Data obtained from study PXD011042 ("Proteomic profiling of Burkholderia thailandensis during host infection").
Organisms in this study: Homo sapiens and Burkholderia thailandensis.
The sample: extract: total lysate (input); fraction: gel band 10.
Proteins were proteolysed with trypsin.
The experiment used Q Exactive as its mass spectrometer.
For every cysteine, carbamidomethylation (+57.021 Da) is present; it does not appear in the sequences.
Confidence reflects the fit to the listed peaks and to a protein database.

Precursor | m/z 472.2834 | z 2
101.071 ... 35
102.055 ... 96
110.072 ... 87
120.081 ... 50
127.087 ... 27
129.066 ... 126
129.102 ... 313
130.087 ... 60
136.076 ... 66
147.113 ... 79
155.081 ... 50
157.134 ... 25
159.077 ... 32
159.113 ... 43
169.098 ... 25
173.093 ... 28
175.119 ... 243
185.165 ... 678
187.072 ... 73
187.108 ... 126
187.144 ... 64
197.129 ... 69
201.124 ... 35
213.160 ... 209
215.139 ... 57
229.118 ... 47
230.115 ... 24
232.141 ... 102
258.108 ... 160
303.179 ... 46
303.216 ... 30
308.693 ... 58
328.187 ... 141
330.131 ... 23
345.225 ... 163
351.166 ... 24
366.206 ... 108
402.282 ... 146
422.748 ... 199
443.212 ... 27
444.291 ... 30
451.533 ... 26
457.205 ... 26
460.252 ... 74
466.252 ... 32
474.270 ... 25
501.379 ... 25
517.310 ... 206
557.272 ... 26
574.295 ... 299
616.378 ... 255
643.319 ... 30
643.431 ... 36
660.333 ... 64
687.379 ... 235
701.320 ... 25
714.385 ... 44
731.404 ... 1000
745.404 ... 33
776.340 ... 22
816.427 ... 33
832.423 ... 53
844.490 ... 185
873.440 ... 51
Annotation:
731.404 → y(6)
185.165 → a(2)
616.378 → y(5)
175.119 → y(1)
213.160 → b(2)
517.310 → y(4)
422.748 → y(7)²⁺
844.490 → y(7)
402.282 → y(3)
328.187 → b(3)
366.206 → y(6)²⁺
308.693 → y(5)²⁺
229.118 → internal LD
714.385 → y(6)-NH3
201.124 → internal LD-CO
303.216 → y(2)
443.212 → internal LDVD
330.131 → internal DVD
Candidate sequences:
- VLDVDVKR	almost certain
Precursor error: +2.6 ppm | Intensity explained: 53% | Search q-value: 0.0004 | Protein: Tex-like N-terminal domain protein (C7S16_0905, A0AAW9CWN4) | Protein positions: 710-717 | Protein's organism: Burkholderia thailandensis | Precursor neutral mass: 942.552 Da | Residues the ladder does not order: none